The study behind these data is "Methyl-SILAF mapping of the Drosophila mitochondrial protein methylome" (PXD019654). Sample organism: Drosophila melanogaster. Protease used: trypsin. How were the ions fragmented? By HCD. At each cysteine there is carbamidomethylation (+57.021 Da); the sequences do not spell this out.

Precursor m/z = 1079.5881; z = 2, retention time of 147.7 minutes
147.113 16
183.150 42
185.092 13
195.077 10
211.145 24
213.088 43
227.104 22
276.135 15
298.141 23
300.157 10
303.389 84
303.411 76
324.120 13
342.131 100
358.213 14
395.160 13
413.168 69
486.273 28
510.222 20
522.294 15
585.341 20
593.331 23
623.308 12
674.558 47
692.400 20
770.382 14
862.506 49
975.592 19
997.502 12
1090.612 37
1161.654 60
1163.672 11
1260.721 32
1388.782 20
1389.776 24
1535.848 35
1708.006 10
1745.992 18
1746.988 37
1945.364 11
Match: DPEAPIFQVADIGIVADLFK (0.90)
PTMs: none | Mass error: +12.0 ppm | Matched intensity: 79% | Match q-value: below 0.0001 | Organism: Drosophila melanogaster | Order taken from the database: D1-P2, G13-I14, D17-F19
Annotation:
b3: 342.131
b4: 413.168
y11: 1161.654
y8: 862.506
b2: 213.088
int(PI-CO): 183.150
y10: 1090.612
y16 iso1: 1746.988
y14: 1535.848
y12: 1260.721
int(PIFQ): 486.273
int(PI): 211.145
y13 iso1: 1389.776
int(PEA): 298.141
y5: 593.331
int(PE): 227.104
y6: 692.400
y13: 1388.782
b5: 510.222
int(PIFQV): 585.341
y9: 975.592
y16: 1745.992
y1: 147.113
y4: 522.294
int(FQ): 276.135
int(PIF): 358.213
b7: 770.382
b4-H2O: 395.160
a2: 185.092
b3-H2O: 324.120
b9: 997.502
b6: 623.308
b2-H2O: 195.077
int(ADI): 300.157